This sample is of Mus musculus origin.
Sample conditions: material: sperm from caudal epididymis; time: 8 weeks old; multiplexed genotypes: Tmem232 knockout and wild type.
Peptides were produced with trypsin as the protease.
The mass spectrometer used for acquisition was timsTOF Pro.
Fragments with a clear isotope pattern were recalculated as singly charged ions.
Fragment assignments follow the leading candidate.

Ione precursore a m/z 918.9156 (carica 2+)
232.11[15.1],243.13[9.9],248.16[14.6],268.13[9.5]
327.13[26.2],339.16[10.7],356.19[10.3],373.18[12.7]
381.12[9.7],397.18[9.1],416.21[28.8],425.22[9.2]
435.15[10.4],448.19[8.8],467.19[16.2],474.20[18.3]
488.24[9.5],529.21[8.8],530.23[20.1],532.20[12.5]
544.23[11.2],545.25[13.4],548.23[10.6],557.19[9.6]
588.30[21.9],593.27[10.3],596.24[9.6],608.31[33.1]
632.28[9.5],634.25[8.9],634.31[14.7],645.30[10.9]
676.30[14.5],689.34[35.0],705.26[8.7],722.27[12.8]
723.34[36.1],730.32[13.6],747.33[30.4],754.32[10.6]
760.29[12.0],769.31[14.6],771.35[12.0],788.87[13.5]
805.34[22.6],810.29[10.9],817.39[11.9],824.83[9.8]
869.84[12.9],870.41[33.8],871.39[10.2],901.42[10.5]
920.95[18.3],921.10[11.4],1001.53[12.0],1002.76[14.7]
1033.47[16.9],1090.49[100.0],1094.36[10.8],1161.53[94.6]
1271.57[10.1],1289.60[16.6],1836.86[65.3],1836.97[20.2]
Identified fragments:
435.15  b4
530.23  b5-H2O
548.23  b5
608.31  y5
645.30  y11++
676.30  b6
723.34  y6
747.33  b7
788.87  y14++
870.41  y7
1033.47  y8
1090.49  y9
1161.53  y10
1271.57  y11-H2O
1289.60  y11
Candidate sequences:
  EMSSLQAGYFDSQFAR 0.99
Formula: C80H117N21O27S
Mass error: +1.0 ppm
Cleavages seen: 9 of 15
Protein: Cilia-and flagella-associated protein 96 (Cfap96, Q3U1D9)
Residues: 53-68
Species: Mus musculus